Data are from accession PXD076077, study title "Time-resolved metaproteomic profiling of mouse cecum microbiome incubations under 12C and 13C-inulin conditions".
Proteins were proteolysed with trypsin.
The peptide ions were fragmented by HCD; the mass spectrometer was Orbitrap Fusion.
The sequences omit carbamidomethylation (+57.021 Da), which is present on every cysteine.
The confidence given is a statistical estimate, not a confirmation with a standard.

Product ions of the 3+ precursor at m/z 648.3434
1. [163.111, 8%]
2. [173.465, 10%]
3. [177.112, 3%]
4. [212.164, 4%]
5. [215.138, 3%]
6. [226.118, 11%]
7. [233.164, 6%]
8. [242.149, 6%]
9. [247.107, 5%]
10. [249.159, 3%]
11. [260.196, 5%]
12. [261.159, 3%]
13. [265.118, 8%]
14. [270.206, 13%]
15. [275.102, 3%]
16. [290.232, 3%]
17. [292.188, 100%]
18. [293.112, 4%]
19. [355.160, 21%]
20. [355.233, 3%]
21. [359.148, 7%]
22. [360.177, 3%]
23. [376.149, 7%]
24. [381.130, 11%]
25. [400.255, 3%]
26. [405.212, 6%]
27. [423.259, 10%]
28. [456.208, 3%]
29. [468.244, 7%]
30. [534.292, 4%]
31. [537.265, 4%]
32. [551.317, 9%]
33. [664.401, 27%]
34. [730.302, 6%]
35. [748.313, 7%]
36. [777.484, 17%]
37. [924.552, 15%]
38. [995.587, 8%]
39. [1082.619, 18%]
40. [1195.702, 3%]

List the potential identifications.
1) EYTPQEISAFILQYIK (confident)

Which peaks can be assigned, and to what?
664.401 y5 | 355.160 int PQE | 1082.619 y9 | 777.484 y6 | 924.552 y7 | 423.259 y3 | 551.317 y4 | 265.118 a2 | 995.587 y8 | 376.149 b3-H2O | 748.313 b6 | 468.244 int PQEI | 405.212 int LQY | 730.302 b6-H2O | 260.196 y2 | 293.112 b2 | 534.292 y4-NH3 | 456.208 int TPQE | 1195.702 y10 | 355.233 int ILQ | 275.102 b2-H2O

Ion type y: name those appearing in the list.
y2, y3, y4, y5, y6, y7, y8, y9 and y10.

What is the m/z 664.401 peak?
At m/z 664.401 the ion is y5, which denotes the last 5 residues (LQYIK), charge 1+.

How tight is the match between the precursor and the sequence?
The computed m/z is 648.3435; the error is therefore -0.2 ppm.